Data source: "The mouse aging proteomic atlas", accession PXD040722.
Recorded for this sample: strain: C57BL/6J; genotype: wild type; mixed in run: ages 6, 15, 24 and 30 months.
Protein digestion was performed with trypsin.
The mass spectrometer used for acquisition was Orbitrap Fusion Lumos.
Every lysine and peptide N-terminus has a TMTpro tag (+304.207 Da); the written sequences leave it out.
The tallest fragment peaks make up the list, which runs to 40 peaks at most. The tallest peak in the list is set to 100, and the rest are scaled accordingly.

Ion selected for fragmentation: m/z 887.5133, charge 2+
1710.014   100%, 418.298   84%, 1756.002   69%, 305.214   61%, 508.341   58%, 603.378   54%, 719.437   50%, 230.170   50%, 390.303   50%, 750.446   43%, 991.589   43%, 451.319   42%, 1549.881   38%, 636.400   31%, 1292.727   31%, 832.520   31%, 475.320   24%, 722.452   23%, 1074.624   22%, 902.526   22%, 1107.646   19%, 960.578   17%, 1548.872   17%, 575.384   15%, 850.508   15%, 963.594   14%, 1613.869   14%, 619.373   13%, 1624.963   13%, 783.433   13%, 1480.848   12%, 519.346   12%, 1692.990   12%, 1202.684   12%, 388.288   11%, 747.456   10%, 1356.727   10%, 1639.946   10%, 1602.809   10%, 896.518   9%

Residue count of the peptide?
Length: 10 residues.

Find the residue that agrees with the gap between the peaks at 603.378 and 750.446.
The gap comes to 147.068. The residue that fits is phenylalanine (F), residue mass 147.068.

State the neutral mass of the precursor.
The neutral mass is 1773.012 Da, from (m/z − 1.00728) × 2.

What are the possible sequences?
* IGQFQLM(ox)QGK (0.99)

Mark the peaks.
305.214 cleaved tag
390.303 a1
418.298 b1
451.319 y1
475.320 b2
508.341 y2
575.384 a3
603.378 b3
619.373 y3-NH3
636.400 y3
719.437 y4-CH4SO
722.452 a4
750.446 b4
783.433 y4
832.520 y5-CH4SO
896.518 y5
960.578 y6-CH4SO
963.594 a6
991.589 b6
1074.624 b7-CH4SO
1107.646 y7-CH4SO
1202.684 b8-CH4SO
1292.727 y9-CH4SO
1356.727 y9

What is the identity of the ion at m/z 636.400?
What appears at m/z 636.400 is y3, namely the last 3 residues (QGK), charge 1+.

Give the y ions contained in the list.
y1, y2, y3, y4, y5 and y9.

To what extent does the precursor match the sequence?
The calculated value is m/z 887.5125, and the resulting error is +0.9 ppm.